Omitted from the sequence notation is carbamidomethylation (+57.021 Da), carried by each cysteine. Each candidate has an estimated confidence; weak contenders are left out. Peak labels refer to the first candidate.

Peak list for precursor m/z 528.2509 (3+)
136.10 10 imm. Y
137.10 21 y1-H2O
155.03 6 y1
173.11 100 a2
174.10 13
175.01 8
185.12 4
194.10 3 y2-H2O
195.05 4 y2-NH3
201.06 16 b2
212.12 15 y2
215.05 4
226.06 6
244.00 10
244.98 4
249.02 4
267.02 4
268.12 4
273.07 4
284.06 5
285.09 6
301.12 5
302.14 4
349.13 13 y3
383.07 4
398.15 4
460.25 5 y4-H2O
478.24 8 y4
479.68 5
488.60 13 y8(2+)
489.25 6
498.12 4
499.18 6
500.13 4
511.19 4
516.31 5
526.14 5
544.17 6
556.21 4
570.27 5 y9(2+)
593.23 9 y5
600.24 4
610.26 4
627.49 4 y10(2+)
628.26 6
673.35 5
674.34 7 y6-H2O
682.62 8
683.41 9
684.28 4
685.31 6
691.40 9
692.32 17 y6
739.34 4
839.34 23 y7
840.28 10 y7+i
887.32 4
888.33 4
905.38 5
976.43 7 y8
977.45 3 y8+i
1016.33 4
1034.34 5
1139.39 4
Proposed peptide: SLENYHFVDEHGK[+8.0142] (prob. 99%)
Modifications: a heavy SILAC label on K13
Monoisotopic mass: 1581.7303 Da
Error: +0.3 ppm
Intensity explained: 57%
Bond coverage: 11 of 12
Source protein: Clathrin interactor 1 (CLINT1, Q14677)
Position in protein: 110-122
Organism: Homo sapiens
Precursor neutral mass: 1581.731 Da
Residues whose order the peaks leave open: S1-L2

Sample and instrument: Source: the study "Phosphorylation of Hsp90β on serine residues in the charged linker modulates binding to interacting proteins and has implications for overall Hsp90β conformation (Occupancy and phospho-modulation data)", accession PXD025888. Taxonomy: Homo sapiens. Instrument = Orbitrap Fusion. Expect fragment mass errors of up to 0.5 m/z.